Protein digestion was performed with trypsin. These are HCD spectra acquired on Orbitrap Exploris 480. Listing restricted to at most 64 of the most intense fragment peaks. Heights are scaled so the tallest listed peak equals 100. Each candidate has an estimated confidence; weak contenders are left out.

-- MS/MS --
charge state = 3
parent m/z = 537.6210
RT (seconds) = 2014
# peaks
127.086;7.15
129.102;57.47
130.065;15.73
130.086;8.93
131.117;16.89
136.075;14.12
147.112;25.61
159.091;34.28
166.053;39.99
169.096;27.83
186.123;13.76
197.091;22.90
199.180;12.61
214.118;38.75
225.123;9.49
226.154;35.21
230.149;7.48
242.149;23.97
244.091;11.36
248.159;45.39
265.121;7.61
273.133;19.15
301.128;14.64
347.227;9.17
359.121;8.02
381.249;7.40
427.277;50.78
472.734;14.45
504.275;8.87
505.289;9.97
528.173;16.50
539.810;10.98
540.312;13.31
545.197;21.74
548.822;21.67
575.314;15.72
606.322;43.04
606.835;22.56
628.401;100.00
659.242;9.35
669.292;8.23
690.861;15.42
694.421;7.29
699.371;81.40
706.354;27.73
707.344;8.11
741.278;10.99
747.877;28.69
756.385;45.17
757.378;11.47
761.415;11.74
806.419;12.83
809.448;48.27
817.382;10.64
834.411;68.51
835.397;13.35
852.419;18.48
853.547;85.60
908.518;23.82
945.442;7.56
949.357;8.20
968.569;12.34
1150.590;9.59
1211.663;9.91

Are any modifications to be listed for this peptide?
No, none.

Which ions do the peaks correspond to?
y6 = 628.401 | y8 = 853.547 | y12^2 = 699.371 | y1-H2O = 129.102 | y8^2 = 427.277 | y2 = 248.159 | b2 = 214.118 | int PK = 226.154 | Imm-W = 159.091 | y13-NH3^2 = 747.877 | int PA = 169.096 | y1 = 147.112 | b2-NH3 = 197.091 | int WDQD = 545.197 | y10^2 = 548.822 | int NW-CO = 273.133 | y12-NH3^2 = 690.861 | int NW = 301.128 | a2 = 186.123 | y10-NH3^2 = 540.312 | y9 = 968.569 | int DQ = 244.091 | b6-NH3 = 741.278 | y10-H2O^2 = 539.810 | y11 = 1211.663 | y3 = 347.227 | y1-NH3 = 130.086 | int DQD = 359.121 | y2-H2O = 230.149 | int PALV = 381.249

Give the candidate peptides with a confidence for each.
VNWDQDPKPALVTK 0.99

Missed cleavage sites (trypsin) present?
The peptide contains none.

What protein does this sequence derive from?
Receptor-interacting serine/threonine-protein kinase 3 (RIPK3, Q9Y572), residues 82 to 95.

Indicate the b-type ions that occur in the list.
b2.